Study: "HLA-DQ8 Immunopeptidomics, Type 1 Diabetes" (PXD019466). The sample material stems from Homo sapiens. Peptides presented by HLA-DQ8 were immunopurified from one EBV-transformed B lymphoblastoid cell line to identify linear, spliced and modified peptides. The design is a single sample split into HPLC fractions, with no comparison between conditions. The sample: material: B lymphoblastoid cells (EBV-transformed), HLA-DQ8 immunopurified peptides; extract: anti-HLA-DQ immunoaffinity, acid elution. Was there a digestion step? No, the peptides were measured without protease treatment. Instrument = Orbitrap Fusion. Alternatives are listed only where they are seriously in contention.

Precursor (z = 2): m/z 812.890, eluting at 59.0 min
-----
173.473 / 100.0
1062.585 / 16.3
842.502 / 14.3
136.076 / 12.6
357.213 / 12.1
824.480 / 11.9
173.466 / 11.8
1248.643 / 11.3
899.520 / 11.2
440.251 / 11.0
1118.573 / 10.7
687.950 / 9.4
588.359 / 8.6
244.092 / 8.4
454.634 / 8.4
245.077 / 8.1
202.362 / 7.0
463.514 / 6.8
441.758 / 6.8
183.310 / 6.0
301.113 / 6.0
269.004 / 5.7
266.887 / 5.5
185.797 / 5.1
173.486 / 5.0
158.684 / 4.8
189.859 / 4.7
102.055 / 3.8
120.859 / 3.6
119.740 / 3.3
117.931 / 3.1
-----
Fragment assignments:
- 357.213: b3 +KDI
- 842.502: b8
- 899.520: b9 +G
- 1062.585: b10 +Y
- 1248.643: b12 +GE
- 245.077: y2-H2O
- 440.251: b4-H2O
- 824.480: b8-H2O
- 441.758: b9-NH3²⁺
- 301.113: int. GEN
- 102.055: imm. E
- 136.076: imm. Y
Candidate: KDITLGTLGYGENED [0.90]
Mods: none
Elemental formula: C69H109N17O28
Calculated monoisotopic mass: 1623.7628 Da
Share of listed intensity explained: 37%
Cleavages seen: 5 of 14
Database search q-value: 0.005
Protein: Mucolipin-2 (MCOLN2, Q8IZK6)
Position in protein: 142-156
Residues whose order the peaks leave open: K1-I3, T4-L8, G11-E12, N13-D15